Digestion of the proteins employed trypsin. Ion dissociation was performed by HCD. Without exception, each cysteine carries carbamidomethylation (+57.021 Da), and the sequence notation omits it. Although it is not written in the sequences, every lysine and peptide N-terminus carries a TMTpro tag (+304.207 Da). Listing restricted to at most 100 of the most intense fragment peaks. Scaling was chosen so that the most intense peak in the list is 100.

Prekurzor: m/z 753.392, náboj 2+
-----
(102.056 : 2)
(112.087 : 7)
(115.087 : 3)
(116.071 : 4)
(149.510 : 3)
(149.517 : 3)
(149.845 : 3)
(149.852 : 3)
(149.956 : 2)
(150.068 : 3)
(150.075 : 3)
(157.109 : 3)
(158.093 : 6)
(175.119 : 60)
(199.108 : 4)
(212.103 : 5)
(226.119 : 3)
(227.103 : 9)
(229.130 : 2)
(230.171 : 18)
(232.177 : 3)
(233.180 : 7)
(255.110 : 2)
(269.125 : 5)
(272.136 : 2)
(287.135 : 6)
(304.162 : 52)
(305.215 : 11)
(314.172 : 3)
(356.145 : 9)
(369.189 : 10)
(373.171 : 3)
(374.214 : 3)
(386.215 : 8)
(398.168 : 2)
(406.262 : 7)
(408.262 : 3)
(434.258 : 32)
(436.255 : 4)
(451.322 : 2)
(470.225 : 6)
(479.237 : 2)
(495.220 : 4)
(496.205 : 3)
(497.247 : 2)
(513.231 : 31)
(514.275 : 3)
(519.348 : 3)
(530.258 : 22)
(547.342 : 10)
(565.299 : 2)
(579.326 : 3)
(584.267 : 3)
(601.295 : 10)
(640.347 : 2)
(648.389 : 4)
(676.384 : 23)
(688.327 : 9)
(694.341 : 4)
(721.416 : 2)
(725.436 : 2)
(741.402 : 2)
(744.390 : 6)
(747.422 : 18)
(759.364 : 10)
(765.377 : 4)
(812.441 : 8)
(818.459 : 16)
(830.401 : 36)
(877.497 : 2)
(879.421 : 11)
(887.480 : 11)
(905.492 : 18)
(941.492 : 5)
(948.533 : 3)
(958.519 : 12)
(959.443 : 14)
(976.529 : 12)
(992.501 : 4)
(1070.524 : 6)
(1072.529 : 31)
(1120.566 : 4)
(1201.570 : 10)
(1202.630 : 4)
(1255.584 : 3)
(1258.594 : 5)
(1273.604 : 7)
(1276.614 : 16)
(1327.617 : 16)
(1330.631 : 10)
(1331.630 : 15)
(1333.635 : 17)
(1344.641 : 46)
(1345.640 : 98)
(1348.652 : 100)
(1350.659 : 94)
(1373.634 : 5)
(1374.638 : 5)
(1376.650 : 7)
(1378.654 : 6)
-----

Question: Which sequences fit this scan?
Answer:
1) ELEAASAPEER, 0.99

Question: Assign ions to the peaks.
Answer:
m/z 175.119: y1
m/z 304.162: y2
m/z 530.258: y4
m/z 601.295: y5
m/z 688.327: y6
m/z 759.364: y7
m/z 830.401: y8
m/z 959.443: y9
m/z 1072.529: y10
m/z 434.258: b1
m/z 547.342: b2
m/z 676.384: b3
m/z 747.422: b4
m/z 818.459: b5
m/z 905.492: b6
m/z 976.529: b7
m/z 1202.630: b9
m/z 157.109: y1-H2O
m/z 158.093: y1-NH3
m/z 287.135: y2-NH3
m/z 513.231: y4-NH3
m/z 584.267: y5-NH3
m/z 887.480: b6-H2O
m/z 958.519: b7-H2O
m/z 406.262: a1
m/z 519.348: a2
m/z 648.389: a3
m/z 877.497: a6
m/z 948.533: a7
m/z 744.390: prec-H2O++
m/z 199.108: internal-PE-CO
m/z 227.103: internal-PE
m/z 314.172: internal-LEA
m/z 356.145: internal-PEE
m/z 102.056: Imm-E
m/z 112.087: Imm-R-NH3
m/z 305.215: cleaved tag
Further peaks fit a co-eluting peptide: MEEANIQPNR/2 at m/z 753.39, with y3 386.215, y4 514.275, b2 565.299, b3 694.341, y6 741.402, b4 765.377, y7 812.441, b5 879.421, b6 992.501, y9 1070.524, b7 1120.566